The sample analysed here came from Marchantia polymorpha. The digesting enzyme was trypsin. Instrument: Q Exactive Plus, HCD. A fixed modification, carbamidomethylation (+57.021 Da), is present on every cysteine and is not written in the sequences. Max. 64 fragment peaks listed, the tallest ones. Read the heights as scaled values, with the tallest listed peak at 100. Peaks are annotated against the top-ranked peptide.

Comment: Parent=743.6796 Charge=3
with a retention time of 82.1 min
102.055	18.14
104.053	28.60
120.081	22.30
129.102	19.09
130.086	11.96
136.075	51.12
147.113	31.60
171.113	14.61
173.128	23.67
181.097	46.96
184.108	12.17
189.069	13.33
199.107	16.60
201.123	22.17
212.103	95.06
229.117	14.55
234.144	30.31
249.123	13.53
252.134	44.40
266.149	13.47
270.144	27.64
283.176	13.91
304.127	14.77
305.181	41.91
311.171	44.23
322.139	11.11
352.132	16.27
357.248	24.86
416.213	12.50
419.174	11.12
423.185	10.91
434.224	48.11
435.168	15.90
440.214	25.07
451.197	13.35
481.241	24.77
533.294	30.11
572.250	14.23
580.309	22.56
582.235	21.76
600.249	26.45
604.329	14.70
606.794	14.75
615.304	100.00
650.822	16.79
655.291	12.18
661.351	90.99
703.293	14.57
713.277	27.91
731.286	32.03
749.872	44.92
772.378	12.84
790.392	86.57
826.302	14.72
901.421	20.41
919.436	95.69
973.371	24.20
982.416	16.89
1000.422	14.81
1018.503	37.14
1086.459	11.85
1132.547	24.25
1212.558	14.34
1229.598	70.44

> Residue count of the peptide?
A total of 21 residues.

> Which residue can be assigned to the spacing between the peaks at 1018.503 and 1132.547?
The spacing comes out at 114.044. That corresponds to asparagine (N), residue mass 114.043.

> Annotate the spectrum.
102.055 is E immonium; 104.053 is M immonium; 120.081 is F immonium; 129.102 is y1-H2O; 130.086 is y1-NH3; 136.075 is Y immonium; 147.113 is y1; 171.113 is internal-AV; 181.097 is internal-PT-H2O; 184.108 is internal-PN-CO; 189.069 is b2; 199.107 is internal-PT; 201.123 is internal-VE-CO; 212.103 is internal-PN; 229.117 is internal-VE; 234.144 is y2; 249.123 is internal-TF; 252.134 is internal-PTA-H2O; 270.144 is internal-PTA; 304.127 is internal-GYT-H2O; 305.181 is y3; 311.171 is internal-PNV; 322.139 is internal-GYT; 352.132 is b3; 416.213 is y4-H2O; 434.224 is y4; 435.168 is b4-H2O; 440.214 is internal-PNVE; 481.241 is internal-PTAPN; 533.294 is y5; 572.250 is a5; 580.309 is internal-PTAPNV; 582.235 is b5-H2O; 600.249 is b5; 604.329 is y6; 606.794 is y12-NH3²⁺; 615.304 is y12²⁺; 650.822 is y13²⁺; 661.351 is y7; 703.293 is a6; 713.277 is b6-H2O; 731.286 is b6; 749.872 is y15²⁺; 772.378 is y8-H2O; 790.392 is y8; 901.421 is y9-H2O; 919.436 is y9; 982.416 is b9-H2O; 1000.422 is b9; 1018.503 is y10; 1132.547 is y11; 1229.598 is y12

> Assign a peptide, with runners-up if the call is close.
MGYTFMPTAPNVEEGAVEASK
Reliability: 99%

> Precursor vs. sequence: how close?
The m/z should be 743.6783 in theory, so the error is +1.8 ppm.